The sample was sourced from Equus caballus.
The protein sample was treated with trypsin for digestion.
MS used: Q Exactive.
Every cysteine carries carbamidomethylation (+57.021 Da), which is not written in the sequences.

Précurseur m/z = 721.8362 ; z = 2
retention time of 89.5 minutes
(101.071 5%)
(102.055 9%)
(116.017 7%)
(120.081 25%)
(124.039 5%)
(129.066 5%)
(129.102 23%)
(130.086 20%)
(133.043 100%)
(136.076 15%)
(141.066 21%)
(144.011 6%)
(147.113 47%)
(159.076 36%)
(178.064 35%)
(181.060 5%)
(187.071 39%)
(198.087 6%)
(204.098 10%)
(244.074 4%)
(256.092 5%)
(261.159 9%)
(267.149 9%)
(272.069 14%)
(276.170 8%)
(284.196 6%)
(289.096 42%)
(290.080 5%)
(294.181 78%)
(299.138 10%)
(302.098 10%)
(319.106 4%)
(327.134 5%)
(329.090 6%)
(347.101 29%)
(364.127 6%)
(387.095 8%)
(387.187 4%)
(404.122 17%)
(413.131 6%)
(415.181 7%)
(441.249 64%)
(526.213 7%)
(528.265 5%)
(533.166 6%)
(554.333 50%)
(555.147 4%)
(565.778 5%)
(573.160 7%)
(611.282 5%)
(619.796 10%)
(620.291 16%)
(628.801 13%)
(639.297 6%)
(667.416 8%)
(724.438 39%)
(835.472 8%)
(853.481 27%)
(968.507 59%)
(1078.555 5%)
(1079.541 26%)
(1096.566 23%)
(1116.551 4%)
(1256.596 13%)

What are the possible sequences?
GECQDEGILFFK - 99%

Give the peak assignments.
  101.071 immonium Q
  102.055 immonium E
  120.081 immonium F
  129.102 y1-H2O
  130.086 y1-NH3
  133.043 immonium C(cam)
  147.113 y1
  159.076 a2
  187.071 b2
  261.159 LF internal
  272.069 EC-H2O internal
  276.170 y2-H2O
  284.196 GIL internal
  289.096 CQ internal
  290.080 EC internal
  294.181 y2
  302.098 DEG internal
  319.106 a3
  329.090 b3-H2O
  347.101 b3
  404.122 CQD internal
  415.181 DEGI internal
  441.249 y3
  533.166 ECQD internal
  554.333 y4
  573.160 b5-NH3
  619.796 y10-H2O^2+
  620.291 y10-NH3^2+
  628.801 y10^2+
  667.416 y5
  724.438 y6
  835.472 y7-H2O
  853.481 y7
  968.507 y8
  1078.555 y9-H2O
  1079.541 y9-NH3
  1096.566 y9
  1256.596 y10

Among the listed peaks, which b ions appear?
b2 and b3.

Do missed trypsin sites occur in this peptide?
No site was missed.